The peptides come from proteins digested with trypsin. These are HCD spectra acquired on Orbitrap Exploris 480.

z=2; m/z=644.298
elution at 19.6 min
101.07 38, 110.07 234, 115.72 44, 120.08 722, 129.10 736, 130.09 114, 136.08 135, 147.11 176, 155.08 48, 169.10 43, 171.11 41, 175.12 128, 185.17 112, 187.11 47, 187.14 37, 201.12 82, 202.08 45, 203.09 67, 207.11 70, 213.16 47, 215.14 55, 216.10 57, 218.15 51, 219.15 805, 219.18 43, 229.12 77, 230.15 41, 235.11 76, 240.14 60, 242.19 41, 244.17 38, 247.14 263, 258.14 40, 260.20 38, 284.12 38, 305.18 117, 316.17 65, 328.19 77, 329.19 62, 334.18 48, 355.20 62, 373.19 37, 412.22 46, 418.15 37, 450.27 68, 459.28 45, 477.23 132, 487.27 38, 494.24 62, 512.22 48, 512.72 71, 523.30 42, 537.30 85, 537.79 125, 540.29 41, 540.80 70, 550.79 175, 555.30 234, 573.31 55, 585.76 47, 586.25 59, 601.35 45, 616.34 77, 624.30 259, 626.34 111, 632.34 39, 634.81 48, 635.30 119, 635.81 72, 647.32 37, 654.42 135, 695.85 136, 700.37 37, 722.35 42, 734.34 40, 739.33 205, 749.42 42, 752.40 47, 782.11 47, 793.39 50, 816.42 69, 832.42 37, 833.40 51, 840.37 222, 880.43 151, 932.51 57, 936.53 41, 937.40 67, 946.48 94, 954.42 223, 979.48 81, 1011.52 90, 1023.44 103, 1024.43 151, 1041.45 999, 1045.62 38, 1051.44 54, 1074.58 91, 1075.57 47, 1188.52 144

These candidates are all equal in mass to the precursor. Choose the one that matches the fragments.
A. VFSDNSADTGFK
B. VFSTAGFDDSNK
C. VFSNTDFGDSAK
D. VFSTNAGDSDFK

Answer C: VFSNTDFGDSAK. Matched b and y ion counts: 7 for A, 6 for B, 12 for C and 7 for D.

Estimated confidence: 99%
Fragment assignments:
120.08 → F immonium
129.10 → y1-H2O
130.09 → y1-NH3
147.11 → y1
201.12 → y2-NH3
202.08 → internal-SN
207.11 → internal-FS-CO
216.10 → internal-NT
218.15 → y2
219.15 → a2
235.11 → internal-FS
247.14 → b2
305.18 → y3
316.17 → b3-H2O
334.18 → b3
477.23 → y5
512.22 → y10-H2O²⁺
512.72 → y10-NH3²⁺
585.76 → y11-H2O²⁺
586.25 → y11-NH3²⁺
624.30 → y6
635.30 → precursor-H2O²⁺
739.33 → y7
840.37 → y8
954.42 → y9
1023.44 → y10-H2O
1024.43 → y10-NH3
1041.45 → y10
1188.52 → y11
Probably co-isolated: IGQGAKPGIGGHLPGEKVSAEVSMTR (4+, m/z 644.85): b2 171.11, y1 175.12, y4 494.24, y6 722.35, y7 793.39, y8 880.43, b11 936.53